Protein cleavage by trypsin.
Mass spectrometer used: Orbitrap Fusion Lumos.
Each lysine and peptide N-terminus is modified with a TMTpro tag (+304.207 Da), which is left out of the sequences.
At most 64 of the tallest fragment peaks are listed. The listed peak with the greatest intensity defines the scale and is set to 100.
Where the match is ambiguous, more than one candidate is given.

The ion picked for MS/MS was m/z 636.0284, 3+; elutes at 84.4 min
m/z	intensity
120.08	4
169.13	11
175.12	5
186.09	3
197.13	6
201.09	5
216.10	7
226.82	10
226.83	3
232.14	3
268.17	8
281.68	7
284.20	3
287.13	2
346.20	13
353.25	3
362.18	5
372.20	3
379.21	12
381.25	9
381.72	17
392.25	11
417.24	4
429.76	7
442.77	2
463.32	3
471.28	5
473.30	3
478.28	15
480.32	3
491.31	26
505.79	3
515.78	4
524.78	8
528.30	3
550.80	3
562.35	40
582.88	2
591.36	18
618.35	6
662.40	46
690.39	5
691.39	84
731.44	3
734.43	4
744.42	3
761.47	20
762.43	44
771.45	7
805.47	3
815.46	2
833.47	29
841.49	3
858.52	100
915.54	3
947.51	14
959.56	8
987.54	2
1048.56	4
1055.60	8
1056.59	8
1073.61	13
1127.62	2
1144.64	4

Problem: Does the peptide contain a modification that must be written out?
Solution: None.

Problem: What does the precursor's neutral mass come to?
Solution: 1905.063 Da = 3 × (m/z − 1.00728).

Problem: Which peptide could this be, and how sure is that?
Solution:
#1 SVAEAANTPVALVFGR (99%)

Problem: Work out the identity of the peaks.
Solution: y8 (858.52), b4 (691.39), y6 (662.40), b5 (762.43), b3 (562.35), b6 (833.47), b2 (491.31), y7 (761.47), y5 (591.36), y4 (478.28), b7 (947.51), y10 (1073.61), y3 (379.21), b1 (392.25), int PV-CO (169.13), int PVAL (381.25), y10-H2O (1055.60), y9 (959.56), int PVA (268.17), y10-NH3 (1056.59), int NT (216.10), y8(2+) (429.76), int PV (197.13), y3-NH3 (362.18), int AE (201.09), y9-H2O(2+) (471.28), y1 (175.12), y11 (1144.64), b8 (1048.56), imm F (120.08), a5 (734.43), y10-H2O(2+) (528.30), b2-H2O (473.30), int PVALV (480.32), a2 (463.32), y2 (232.14), b5-H2O (744.42), int AN (186.09), a6 (805.47), y8-NH3 (841.49), int VAL (284.20), b6-H2O (815.46), y11-NH3 (1127.62), int ANT (287.13)